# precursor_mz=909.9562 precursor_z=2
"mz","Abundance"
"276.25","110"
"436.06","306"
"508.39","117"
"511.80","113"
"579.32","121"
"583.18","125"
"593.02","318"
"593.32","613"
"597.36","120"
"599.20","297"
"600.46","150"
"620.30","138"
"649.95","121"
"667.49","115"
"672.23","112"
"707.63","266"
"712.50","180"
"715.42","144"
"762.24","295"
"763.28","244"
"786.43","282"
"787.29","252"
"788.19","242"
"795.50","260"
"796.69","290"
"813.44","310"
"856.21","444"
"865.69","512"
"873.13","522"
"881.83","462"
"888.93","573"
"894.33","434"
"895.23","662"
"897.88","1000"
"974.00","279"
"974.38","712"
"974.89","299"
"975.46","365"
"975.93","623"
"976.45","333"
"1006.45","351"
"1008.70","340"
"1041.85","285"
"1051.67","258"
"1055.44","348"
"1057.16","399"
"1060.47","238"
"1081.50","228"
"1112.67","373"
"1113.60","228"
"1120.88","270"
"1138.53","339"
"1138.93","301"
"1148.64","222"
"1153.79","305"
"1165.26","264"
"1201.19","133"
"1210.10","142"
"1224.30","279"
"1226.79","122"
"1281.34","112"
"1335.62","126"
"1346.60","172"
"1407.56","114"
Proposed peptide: SGPLMDLVDALNPGTYR
Estimated confidence: 90%
Alternatives: none
Precursor mass error: -0.2 ppm | Explained intensity: 13% | Bonds covered: 4 of 16 | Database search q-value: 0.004 | Observed mass: 1817.898 Da | Order not fixed by the main ion series: S1-M5, D6-V8, D9-L11, P13-R17
Peak annotations: 593.32 -> y5; 1006.45 -> y9; 667.49 -> y12^2; 813.44 -> b8; 1112.67 -> b11; 1226.79 -> b12; 583.18 -> b6-18; 795.50 -> b8-18; 1113.60 -> b11 isotope

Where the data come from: The material is from Arabidopsis thaliana. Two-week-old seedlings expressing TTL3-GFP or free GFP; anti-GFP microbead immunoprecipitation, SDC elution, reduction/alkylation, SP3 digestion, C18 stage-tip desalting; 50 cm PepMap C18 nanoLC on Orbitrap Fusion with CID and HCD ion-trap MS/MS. Experimental condition: material: seedlings (2-week-old); extract: anti-GFP immunoprecipitate. Peptides were produced with trypsin as the protease. Spectrometer: Orbitrap Fusion. Expect fragment mass errors of up to 0.5 m/z.